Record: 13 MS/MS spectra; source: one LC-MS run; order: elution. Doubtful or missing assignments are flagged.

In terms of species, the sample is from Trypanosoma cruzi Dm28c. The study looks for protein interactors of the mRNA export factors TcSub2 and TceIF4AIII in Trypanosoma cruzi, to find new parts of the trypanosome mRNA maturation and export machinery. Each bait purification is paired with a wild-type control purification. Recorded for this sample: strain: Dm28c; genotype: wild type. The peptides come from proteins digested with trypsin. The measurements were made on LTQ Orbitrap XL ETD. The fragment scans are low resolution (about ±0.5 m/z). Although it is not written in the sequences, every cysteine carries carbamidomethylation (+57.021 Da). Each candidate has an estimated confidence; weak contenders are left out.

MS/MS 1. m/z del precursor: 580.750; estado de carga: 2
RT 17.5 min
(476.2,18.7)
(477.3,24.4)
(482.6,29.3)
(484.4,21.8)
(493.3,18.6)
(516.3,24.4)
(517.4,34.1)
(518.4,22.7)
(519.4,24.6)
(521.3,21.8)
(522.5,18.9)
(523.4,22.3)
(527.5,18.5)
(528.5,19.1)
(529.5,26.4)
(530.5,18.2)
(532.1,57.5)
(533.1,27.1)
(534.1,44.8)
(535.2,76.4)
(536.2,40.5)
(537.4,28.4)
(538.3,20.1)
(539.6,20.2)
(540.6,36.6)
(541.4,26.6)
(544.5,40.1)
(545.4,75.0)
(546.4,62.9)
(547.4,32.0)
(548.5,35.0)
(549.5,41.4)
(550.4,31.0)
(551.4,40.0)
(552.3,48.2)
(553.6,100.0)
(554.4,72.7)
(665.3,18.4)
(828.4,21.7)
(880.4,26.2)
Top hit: [+27.9949]-HDTNTSGSASR
Match probability: 0.25
Next best: HDT[+27.9949]NTSGSASR, probability 0.05
Too few site-determining ions to place the modification firmly.
Fragment ions under the best match:
mz,ion
477.3,y5+
665.3,y7+
828.4,b8+
880.4,y9+

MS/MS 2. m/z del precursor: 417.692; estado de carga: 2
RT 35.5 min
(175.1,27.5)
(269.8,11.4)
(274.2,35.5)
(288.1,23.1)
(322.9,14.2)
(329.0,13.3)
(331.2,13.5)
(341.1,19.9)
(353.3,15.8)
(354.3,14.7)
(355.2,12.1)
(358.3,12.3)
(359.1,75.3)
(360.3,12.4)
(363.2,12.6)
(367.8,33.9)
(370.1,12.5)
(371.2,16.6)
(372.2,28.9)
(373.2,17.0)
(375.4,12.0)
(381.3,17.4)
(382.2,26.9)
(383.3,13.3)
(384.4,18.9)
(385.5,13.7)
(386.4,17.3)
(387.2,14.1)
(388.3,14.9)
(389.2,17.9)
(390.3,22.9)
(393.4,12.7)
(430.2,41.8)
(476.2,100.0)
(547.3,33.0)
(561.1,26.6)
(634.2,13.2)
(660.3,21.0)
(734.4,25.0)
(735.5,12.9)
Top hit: [+27.9949]-SGDAAMVR
Match probability: 0.85
Mods: formylation on the N-terminus; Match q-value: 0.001; Protein's organism: Trypanosoma cruzi; Order taken from the database: S1-D3
Fragment ions:
mz,ion
175.1,y1+
274.2,y2+
288.1,b3+
341.1,b4-H2O+
359.1,b4+
430.2,b5+
476.2,y4+
547.3,y5+
660.3,b7+

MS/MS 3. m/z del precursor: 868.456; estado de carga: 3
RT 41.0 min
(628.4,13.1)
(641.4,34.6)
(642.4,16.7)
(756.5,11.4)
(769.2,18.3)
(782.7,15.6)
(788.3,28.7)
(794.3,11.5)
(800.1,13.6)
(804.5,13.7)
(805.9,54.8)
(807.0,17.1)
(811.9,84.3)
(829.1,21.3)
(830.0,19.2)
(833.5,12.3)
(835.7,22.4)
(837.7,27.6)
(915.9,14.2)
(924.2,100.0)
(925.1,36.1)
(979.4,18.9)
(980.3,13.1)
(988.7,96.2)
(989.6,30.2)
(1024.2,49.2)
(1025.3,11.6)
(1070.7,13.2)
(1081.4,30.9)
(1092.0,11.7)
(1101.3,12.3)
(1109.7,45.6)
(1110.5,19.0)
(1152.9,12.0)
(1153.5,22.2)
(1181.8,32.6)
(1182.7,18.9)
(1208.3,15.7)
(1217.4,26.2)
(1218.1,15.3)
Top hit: VAAGSGNAEN[+0.9840]GQLQHVTLVDKQPLR
Match probability: 0.65
Next best: VAAGSGNAENGQLQ[+0.9840]HVTLVDKQPLR, probability 0.10; VAAGSGNAENGQ[+0.9840]LQHVTLVDKQPLR, probability 0.05; VAAGSGNAENGQLQHVTLVDKQ[+0.9840]PLR, probability 0.05
Too few site-determining ions to place the modification firmly.
Fragment ions under the best match:
mz,ion
628.4,b8+
641.4,y5+
642.4,y5+ isotope
756.5,y6+
769.2,y21+++
788.3,y22+++
811.9,y23+++
835.7,y24+++
924.2,y16++
988.7,y17++
1024.2,y18++
1081.4,y19++
1109.7,y20++
1153.5,y21++ or b13-NH3+
1181.8,y22++
1217.4,y23++

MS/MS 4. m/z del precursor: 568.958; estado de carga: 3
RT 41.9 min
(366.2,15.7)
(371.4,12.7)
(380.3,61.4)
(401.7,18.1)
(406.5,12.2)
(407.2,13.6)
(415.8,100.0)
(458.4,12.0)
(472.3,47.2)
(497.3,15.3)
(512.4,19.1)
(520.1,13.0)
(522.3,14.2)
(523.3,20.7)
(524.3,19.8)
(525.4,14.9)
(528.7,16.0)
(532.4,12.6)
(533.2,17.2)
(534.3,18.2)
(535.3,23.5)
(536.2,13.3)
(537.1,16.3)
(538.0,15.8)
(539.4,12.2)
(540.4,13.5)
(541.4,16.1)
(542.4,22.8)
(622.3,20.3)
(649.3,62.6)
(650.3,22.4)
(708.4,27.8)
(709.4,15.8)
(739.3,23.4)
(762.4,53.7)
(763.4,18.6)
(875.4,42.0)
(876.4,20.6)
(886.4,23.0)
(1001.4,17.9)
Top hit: [+27.9949]-TAGHINHALLNSCLR
Match probability: 0.40
Next best: T[+27.9949]AGHINHALLNSCLR, probability 0.35
Too few site-determining ions to place the modification firmly.
Fragment ions under the best match:
mz,ion
380.3,b7++
415.8,b8++
472.3,b9++
535.3,y4+
542.4,y9++
622.3,b6+
649.3,y5+
650.3,y5+ isotope
762.4,y6+
763.4,y6+ isotope
875.4,y7+
876.4,y7+ isotope

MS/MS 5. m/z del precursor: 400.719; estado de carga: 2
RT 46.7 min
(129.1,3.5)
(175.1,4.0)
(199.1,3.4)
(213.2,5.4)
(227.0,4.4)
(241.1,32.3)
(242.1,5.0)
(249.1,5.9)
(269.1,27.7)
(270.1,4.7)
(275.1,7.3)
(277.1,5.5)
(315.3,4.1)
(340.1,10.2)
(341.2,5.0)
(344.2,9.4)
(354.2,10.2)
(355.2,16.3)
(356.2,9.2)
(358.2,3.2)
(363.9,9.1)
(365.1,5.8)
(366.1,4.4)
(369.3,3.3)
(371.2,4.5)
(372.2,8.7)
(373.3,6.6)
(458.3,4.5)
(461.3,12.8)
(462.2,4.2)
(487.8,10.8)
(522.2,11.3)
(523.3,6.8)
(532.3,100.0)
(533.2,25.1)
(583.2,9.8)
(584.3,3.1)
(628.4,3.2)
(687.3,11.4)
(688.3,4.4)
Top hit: unidentified

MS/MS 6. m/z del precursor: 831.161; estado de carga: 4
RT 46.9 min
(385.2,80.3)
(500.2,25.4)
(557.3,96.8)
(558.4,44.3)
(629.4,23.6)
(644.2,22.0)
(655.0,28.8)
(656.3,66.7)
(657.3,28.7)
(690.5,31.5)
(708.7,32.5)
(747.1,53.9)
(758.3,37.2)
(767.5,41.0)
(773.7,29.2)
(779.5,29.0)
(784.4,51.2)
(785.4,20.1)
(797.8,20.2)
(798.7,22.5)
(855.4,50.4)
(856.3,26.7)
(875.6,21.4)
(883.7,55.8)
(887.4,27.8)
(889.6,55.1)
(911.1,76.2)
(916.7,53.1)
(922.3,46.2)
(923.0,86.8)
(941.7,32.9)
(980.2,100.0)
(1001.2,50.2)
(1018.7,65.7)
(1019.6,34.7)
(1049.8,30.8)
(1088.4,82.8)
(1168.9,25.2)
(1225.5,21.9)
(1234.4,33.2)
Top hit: TADLKGSHEQQIALQEASQN[+0.9840]GQMAQVGDPLR
Match probability: 0.75
Next best: TADLKGSHEQQIALQEASQNGQ[+0.9840]MAQVGDPLR, probability 0.10
Too few site-determining ions to place the modification firmly.
Protein's organism: Trypanosoma cruzi
Fragment ions under the best match:
mz,ion
385.2,y3+
500.2,y4+
557.3,y5+
558.4,y5+ isotope
655.0,b12++
656.3,y6+
657.3,y6+ isotope
690.5,b13++
747.1,b14++
779.5,b22+++
784.4,y7+
785.4,y7+ isotope
855.4,y8+
856.3,y8+ isotope
875.6,b16++
889.6,b25+++
911.1,b17++
941.7,b27+++
1018.7,b19++
1168.9,b22++
1225.5,b23-NH3++ or b23-H2O++
1234.4,b23++

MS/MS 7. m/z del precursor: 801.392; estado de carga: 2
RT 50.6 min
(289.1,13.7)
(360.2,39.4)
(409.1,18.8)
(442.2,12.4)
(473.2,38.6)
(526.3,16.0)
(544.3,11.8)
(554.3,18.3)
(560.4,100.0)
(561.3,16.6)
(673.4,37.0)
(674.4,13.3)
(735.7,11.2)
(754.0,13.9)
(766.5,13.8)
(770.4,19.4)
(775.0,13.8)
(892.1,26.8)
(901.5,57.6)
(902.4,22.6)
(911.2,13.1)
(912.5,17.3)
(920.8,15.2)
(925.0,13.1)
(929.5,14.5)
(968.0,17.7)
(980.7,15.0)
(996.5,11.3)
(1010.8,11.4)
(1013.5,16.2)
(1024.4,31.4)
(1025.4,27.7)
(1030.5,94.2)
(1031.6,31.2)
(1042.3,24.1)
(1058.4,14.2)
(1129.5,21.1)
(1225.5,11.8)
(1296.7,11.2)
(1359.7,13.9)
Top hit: ELS[+27.9949]DVENNLSLANR
Match probability: 0.75
Next best: [+27.9949]-ELSDVENNLSLANR, probability 0.10
Too few site-determining ions to place the modification firmly.
Protein's organism: Trypanosoma cruzi
Fragment ions under the best match:
mz,ion
289.1,y2+
360.2,y3+
442.2,y8-H2O++
473.2,y4+
544.3,a5+
554.3,b5-H2O+
560.4,y5+
561.3,y5+ isotope
673.4,y6+
674.4,y6+ isotope
770.4,y7-NH3+
901.5,y8+
902.4,y8+ isotope
929.5,b8+
1013.5,y9-NH3+
1024.4,b9-H2O+
1030.5,y9+
1031.6,y9+ isotope
1042.3,b9+
1129.5,b10+ or y10+
1225.5,b11-NH3+
1296.7,b12-NH3+
1359.7,y12+

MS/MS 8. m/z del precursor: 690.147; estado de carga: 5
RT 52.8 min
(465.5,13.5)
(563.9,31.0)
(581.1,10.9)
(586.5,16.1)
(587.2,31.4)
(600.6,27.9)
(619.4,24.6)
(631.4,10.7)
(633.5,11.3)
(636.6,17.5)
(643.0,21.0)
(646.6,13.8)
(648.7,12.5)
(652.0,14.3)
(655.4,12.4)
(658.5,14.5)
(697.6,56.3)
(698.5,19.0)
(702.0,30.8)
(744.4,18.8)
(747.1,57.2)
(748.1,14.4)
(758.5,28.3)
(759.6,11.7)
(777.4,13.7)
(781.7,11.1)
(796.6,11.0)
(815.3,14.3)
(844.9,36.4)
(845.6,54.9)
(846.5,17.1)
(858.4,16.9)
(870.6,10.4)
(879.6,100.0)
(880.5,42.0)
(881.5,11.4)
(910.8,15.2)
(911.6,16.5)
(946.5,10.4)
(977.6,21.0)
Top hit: SINIHHDPEDDELNQPVVPPPPMTLDELRK picked at isotope +1
Match probability: 0.90
Mods: none; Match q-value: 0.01; Protein's organism: Trypanosoma cruzi; Order taken from the database: S1-E12, N14-Q15, P19-K30
Fragment ions:
mz,ion
563.9,y15+++
600.6,y10++ or y16-H2O+++
697.6,y12++
702.0,b12++
747.1,y13++
758.5,b13++
796.6,y14++
844.9,y15++ or y22+++
879.6,b15++
977.6,b17++

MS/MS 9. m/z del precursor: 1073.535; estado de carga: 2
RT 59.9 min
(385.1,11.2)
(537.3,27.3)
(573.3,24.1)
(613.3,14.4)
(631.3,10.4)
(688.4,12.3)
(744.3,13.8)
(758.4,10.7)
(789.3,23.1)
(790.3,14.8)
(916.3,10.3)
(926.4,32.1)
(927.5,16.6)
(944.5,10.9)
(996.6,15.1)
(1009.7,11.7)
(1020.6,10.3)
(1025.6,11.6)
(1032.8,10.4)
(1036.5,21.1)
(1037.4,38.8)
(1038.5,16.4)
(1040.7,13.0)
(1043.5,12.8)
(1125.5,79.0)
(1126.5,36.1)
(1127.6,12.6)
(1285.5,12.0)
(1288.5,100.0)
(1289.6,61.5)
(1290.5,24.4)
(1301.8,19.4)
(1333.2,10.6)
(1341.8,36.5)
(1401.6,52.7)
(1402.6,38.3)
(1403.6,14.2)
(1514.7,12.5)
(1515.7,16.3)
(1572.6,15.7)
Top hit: DLSWEIIYAQHTDSTPIR picked at isotope +1
Match probability: 0.98
Mods: none; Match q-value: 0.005; Order taken from the database: D1-E5, A9-Q10, S14-T15, P16-R18
Fragment ions:
mz,ion
385.1,y3+
573.3,y5+
613.3,b5-H2O+
631.3,b5+
688.4,y6+
744.3,b6+
789.3,y7+
790.3,y7+ isotope
926.4,y8+
927.5,y8+ isotope
1020.6,b8+
1036.5,y9-H2O+
1037.4,y9-NH3+
1038.5,y9-NH3+ isotope
1125.5,y10+
1126.5,y10+ isotope
1288.5,y11+
1289.6,y11+ isotope
1401.6,y12+
1402.6,y12+ isotope
1514.7,y13+
1572.6,b13+

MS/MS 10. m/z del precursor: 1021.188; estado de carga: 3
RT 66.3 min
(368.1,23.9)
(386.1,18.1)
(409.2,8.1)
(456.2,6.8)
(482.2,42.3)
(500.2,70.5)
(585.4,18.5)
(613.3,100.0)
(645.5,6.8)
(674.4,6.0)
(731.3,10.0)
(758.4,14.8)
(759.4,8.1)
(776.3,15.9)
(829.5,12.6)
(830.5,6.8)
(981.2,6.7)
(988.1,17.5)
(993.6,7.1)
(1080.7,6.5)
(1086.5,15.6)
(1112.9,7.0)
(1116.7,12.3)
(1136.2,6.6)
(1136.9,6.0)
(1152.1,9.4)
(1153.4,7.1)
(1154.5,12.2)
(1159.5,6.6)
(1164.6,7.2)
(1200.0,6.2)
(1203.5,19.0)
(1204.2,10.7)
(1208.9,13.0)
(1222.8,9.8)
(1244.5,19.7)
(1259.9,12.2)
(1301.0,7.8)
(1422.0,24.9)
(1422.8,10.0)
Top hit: AM[+15.9949]PNLLVFRPSDQTETSAAWALALENAK picked at isotope +1
Match probability: 0.90
Mods: oxidation on M2; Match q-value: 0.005; Protein's organism: Trypanosoma cruzi; Order taken from the database: A1-L5, V7-A18, A19-W20, A23-L24, E25-K28
Fragment ions:
mz,ion
645.5,y6+
758.4,y7+
759.4,y7+ isotope
829.5,y8+
830.5,y8+ isotope
988.1,b18++
1086.5,y10+
1116.7,b20++
1152.1,b21++
1203.5,y22++
1208.9,b22++
1244.5,y12+ or b23++
1259.9,y23++
1301.0,b24++
1422.0,y26++ or b26++

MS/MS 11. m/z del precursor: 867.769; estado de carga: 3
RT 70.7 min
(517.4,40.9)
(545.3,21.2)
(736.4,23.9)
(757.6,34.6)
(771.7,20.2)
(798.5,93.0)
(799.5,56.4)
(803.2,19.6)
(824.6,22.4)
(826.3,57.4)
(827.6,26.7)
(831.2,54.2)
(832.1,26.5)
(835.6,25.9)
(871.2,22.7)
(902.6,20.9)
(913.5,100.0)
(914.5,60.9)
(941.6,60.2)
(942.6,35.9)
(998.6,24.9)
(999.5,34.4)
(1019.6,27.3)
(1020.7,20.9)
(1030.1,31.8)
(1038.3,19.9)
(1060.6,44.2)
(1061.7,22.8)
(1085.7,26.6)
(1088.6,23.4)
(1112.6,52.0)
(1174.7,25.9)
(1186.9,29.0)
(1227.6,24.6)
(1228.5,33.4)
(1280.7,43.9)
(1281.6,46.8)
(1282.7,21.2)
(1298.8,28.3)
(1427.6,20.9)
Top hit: [+27.9949]-LVGEEGSGLELDAENFDPAILGTVK
Match probability: 0.30
Next best: LVGEEGS[+27.9949]GLELDAENFDPAILGTVK, probability 0.10
Too few site-determining ions to place the modification firmly.
Fragment ions under the best match:
mz,ion
517.4,y5+
736.4,y14-H2O++
771.7,b15++
798.5,y8+
799.5,y8+ isotope
902.6,b17++
913.5,y9+
914.5,y9+ isotope
999.5,b10+
1060.6,y10+
1061.7,y10+ isotope
1112.6,b11+
1174.7,y11+
1227.6,b12+
1228.5,b24++
1280.7,b13-H2O+
1427.6,b14+

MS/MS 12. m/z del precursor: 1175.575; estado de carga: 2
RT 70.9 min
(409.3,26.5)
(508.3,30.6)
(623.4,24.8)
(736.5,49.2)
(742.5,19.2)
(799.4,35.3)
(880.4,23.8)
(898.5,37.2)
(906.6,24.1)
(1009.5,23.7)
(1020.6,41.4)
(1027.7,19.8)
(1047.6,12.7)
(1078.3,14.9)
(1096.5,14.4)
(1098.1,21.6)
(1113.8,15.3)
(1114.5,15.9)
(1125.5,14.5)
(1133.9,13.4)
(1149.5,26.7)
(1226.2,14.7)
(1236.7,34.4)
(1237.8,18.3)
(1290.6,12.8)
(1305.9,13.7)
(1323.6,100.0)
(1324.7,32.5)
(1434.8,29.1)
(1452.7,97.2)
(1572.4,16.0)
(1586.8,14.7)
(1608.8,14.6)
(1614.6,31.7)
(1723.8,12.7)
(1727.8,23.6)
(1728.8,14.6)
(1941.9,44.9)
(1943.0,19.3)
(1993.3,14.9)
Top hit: [+42.0106]-LTAGLEDGVESSENGLLDVYAR
Match probability: 0.90
Mods: acetylation on the N-terminus; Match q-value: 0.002; Protein's organism: Trypanosoma cruzi; Order taken from the database: A3-E6, G15-L16, Y20-R22
Fragment ions:
mz,ion
409.3,y3+
508.3,y4+
623.4,y5+
736.5,y6+
742.5,b7+
799.4,b8+
880.4,b9-H2O+
898.5,b9+
906.6,y8+
1009.5,b10-H2O+
1020.6,y9+
1027.7,b10+
1047.6,y20++
1096.5,b11-H2O+
1098.1,y21++
1114.5,b11+
1149.5,y10+
1236.7,y11+
1237.8,y11+ isotope
1323.6,y12+
1324.7,y12+ isotope
1434.8,y13-H2O+
1452.7,y13+
1586.8,a16+
1608.8,y15+
1614.6,b16+
1723.8,y16+
1727.8,b17+
1728.8,b17+ isotope
1941.9,b19+
1943.0,b19+ isotope

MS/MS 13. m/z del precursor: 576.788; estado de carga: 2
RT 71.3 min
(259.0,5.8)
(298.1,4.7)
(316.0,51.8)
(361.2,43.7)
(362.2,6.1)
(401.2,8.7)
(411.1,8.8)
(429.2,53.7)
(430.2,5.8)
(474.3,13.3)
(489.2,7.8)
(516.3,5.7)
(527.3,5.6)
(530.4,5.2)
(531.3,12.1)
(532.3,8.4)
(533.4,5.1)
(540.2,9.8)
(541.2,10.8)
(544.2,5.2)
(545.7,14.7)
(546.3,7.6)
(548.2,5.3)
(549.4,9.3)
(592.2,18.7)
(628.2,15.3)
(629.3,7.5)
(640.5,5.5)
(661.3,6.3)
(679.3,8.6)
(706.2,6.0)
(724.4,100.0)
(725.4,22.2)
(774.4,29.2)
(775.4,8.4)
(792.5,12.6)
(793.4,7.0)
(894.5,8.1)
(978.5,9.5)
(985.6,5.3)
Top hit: [+27.9949]-TEGLYSLWR
Match probability: 0.90
Mods: formylation on the N-terminus; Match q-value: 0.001; Protein's organism: Trypanosoma cruzi; Order taken from the database: T1-E2
Fragment ions:
mz,ion
259.0,b2+
298.1,b3-H2O+
316.0,b3+
361.2,y2+
362.2,y2+ isotope
401.2,a4+
429.2,b4+
430.2,b4+ isotope
474.3,y3+
544.2,y4-NH3+
592.2,b5+
661.3,b6-H2O+
679.3,b6+
724.4,y5+
725.4,y5+ isotope
774.4,b7-H2O+
775.4,b7-H2O+ isotope
792.5,b7+
793.4,b7+ isotope
894.5,y7+
978.5,b8+